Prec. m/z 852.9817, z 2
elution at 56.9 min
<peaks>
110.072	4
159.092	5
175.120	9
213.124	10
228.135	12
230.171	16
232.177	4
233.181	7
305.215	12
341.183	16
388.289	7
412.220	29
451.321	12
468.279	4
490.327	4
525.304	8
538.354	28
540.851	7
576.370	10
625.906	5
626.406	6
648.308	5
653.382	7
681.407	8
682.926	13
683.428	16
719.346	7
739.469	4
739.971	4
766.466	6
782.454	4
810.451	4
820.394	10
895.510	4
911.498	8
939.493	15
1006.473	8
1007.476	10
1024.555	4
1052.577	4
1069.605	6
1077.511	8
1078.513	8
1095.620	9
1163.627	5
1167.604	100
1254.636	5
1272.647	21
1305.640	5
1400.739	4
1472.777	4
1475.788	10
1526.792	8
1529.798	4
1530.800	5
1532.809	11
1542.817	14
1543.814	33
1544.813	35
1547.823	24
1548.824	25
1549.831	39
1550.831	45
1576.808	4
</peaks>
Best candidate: (+42.01)-AVQALREELDSK(+304.21)
Certainty: very strong, 99%
Mods: acetylation on the N-terminus and a TMTpro tag on K12
Molecular formula: C67[13C]7H126N18[15N]2O25
Monoisotopic mass: 1703.9379 Da
Share of listed intensity explained: 37%
Species: Mus musculus
Stretches of unproven order: A1-V2
Explained peaks:
1167.604  b10
412.220  b4
538.354  y2
341.183  b3
939.493  b8
305.215  cleaved tag
451.321  y1
213.124  b2
681.407  b6
911.498  a8
525.304  b5
653.382  y3
766.466  y4
1254.636  b11
1163.627  y7-NH3
810.451  b7
1024.555  y6
895.510  y5
1052.577  b9
782.454  a7

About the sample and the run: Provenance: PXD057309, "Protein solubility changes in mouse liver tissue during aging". The sample comes from Mus musculus. The enzyme used for digestion was trypsin. Acquired on Orbitrap Exploris 480 with HCD.